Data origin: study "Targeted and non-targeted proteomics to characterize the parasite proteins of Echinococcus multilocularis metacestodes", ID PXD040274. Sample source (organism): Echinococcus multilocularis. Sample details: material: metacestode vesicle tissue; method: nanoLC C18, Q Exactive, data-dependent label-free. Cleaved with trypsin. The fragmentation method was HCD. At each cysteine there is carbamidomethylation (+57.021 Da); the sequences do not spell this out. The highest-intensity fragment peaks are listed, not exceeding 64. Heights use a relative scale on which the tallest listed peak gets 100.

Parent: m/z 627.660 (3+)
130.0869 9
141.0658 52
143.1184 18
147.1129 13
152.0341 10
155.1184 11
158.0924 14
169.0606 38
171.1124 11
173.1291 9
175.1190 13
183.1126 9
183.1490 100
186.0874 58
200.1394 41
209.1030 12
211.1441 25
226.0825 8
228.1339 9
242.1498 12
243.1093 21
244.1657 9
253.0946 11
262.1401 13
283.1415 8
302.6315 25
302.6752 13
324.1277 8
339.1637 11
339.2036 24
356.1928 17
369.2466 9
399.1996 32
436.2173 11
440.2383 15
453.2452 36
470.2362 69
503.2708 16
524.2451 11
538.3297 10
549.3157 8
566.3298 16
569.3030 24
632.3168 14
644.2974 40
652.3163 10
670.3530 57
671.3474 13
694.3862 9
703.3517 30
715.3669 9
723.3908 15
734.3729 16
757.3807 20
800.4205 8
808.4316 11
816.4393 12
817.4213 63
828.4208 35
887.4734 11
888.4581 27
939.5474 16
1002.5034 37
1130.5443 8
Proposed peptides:
- ANPIQNLQNAFTVAHDK (prob. 0.99)
Molecular formula: C82H129N25O26
Intensity explained: 43%
Bond coverage: 11 of 16
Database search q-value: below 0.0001
From protein: Spectrin beta chain (EmuJ_000849000, A0A068YF82)
Location: 214-230
Organism: Echinococcus multilocularis
Observed mass: 1879.958 Da
Stretches of unproven order: A1-N2, I4-Q8
Fragment ions: 147.1129 [y1] | 262.1401 [y2] | 399.1996 [y3] | 470.2362 [y4] | 569.3030 [y5] | 670.3530 [y6] | 817.4213 [y7] | 888.4581 [y8] | 1002.5034 [y9] | 186.0874 [b2] | 283.1415 [b3] | 130.0869 [y1-NH3] | 436.2173 [y8-NH3²⁺] | 169.0606 [b2-NH3] | 158.0924 [a2] | 324.1277 [int. AHD] | 339.2036 [int. PIQ] | 356.1928 [int. IQN] | 453.2452 [int. NPIQ] | 566.3298 [int. PIQNL] | 694.3862 [int. PIQNLQ]